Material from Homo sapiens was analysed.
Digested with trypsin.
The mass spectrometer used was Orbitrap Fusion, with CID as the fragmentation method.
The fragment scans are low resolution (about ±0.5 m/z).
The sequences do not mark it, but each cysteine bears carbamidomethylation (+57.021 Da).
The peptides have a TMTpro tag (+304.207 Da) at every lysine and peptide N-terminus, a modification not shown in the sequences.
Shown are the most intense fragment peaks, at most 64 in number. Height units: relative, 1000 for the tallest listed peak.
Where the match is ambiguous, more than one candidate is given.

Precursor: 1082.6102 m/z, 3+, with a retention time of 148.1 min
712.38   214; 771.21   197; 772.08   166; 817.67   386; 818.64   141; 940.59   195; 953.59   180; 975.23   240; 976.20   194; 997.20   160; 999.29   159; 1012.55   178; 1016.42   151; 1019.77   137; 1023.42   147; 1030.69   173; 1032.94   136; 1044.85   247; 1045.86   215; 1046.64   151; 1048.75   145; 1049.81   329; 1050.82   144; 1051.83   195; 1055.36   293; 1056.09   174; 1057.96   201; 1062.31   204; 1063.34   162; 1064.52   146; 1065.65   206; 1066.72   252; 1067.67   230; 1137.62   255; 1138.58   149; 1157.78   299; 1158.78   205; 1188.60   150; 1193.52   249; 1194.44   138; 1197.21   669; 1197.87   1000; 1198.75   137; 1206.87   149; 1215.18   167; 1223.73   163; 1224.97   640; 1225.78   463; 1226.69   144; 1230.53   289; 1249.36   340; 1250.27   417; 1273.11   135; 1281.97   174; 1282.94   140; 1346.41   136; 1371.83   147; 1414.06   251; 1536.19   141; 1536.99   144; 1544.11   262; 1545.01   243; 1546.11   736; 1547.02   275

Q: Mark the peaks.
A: y4 817.67, y6 +NI 1044.85, y7 +L 1157.78, y9 +TL 1371.83, y16 2+ 1055.36, y22 2+ 1414.06, b3 +DYE 712.38, b5 +LQ 953.59, b6 +L 1066.72, b7 +A 1137.62, b8 +S 1224.97, b19 2+ 1215.18, b6-H2O 1048.75, y4 isotope 818.64, b7 isotope 1138.58, b8 isotope 1225.78

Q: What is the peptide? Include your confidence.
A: DYELQLASYTSGLETLLNIPIKR
Chance of being right: 99%
Alternative assignments: none